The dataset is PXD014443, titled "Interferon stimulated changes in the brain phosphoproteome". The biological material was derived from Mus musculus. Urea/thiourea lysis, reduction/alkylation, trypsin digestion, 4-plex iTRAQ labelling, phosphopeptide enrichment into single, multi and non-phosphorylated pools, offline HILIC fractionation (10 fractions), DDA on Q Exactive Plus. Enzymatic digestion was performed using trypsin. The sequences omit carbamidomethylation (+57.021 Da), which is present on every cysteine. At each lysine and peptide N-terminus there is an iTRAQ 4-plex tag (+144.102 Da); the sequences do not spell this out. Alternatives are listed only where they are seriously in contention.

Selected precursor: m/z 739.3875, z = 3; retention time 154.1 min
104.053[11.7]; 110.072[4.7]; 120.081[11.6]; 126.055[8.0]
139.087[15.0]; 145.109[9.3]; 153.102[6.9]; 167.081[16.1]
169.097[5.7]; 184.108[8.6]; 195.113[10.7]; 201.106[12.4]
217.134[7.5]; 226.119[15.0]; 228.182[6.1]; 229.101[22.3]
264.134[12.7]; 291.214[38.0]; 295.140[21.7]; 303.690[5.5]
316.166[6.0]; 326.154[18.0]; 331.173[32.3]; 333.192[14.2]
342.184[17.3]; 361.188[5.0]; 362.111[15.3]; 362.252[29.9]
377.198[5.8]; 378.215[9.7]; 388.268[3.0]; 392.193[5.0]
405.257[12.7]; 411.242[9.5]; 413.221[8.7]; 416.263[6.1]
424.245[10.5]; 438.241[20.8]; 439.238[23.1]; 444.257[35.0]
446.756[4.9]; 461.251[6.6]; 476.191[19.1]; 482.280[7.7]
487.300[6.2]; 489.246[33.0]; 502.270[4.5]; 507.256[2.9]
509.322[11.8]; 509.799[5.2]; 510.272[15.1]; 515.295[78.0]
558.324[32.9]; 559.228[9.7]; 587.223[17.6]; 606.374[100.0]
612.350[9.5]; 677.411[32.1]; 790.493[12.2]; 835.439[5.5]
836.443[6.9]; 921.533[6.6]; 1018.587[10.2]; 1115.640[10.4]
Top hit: ADLAPPS(+79.97)PQPPMLAPFAK
Conf.: almost certain, 99%
Also possible: none close
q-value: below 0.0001 | Stretches of unproven order: A1-D2, P6-Q9
Identified fragments:
ion	m/z
y4	606.374
b4	515.295
y1	291.214
b3	444.257
y9(2+)	558.324
b2	331.173
y5	677.411
y2	362.252
int. PPML	439.238
int. PM	229.101
int. PPM	326.154
int. PPS(+79.97)PQ	587.223
int. PML	342.184
int. PPS(+79.97)	362.111
int. PPMLA	510.272
int. PQ	226.119
int. PM-28	201.106
y6	790.493
y3	509.322
Imm-M	104.053
Imm-F	120.081
int. PP	195.113
y9	1115.640
y8	1018.587
b5	612.350
whole tag	145.109
int. PMLA	413.221
y7	921.533
a4	487.300
a3	416.263
int. MLA	316.166
int. AP	169.097
y4(2+)	303.690
y8(2+)	509.799